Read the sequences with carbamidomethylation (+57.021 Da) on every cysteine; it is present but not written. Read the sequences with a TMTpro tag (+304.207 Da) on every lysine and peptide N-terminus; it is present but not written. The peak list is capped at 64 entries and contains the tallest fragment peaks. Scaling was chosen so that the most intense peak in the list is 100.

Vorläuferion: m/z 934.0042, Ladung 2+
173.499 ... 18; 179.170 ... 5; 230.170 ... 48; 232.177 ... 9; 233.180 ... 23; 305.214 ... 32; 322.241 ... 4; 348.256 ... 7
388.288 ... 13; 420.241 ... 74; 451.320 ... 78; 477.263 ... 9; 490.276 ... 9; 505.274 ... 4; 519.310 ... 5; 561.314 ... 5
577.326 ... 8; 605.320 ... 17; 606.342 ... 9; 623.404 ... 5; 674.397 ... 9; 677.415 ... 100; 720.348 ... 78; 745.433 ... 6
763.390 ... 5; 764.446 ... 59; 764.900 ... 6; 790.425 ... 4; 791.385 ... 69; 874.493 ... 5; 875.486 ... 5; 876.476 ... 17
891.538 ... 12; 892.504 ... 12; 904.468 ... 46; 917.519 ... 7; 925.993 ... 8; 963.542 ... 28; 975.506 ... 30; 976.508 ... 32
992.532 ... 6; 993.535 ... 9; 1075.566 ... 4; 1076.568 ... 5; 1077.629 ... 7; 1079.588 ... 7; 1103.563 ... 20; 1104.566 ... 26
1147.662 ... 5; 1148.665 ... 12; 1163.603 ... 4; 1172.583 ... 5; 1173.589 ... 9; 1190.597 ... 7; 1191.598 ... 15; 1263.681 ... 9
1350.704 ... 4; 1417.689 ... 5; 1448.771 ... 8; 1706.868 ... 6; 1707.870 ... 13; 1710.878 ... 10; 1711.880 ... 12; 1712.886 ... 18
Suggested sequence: DGQDAIAQSPEK
How sure: 99%
Calculated mass: 1865.9980 Da | Mass error: -2.2 ppm | Share of listed intensity explained: 67% | Order not fixed by the main ion series: P10-E11
Peak assignments: y3 (677.415); b4 (720.348); y1 (451.320); b1 (420.241); b5 (791.385); y4 (764.446); b6 (904.468); intact tag (305.214); b7 M+1 (976.508); b7 (975.506); y6 (963.542); b8 M+1 (1104.566); b8 (1103.563); a6 (876.476); b3 (605.320); y5 (892.504); b2 (477.263); a3 (577.326); b9 (1190.597); b9-H2O (1172.583); y8 (1147.662); a8 M+1 (1076.568); y5-H2O (874.493); y5-NH3 (875.486); a5 (763.390); a8 (1075.566)

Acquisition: The sample comes from Rattus norvegicus. Recorded for this sample: material: whole brain. The protease used was trypsin. The mass spectrometer used was Orbitrap Fusion, with HCD as the fragmentation method.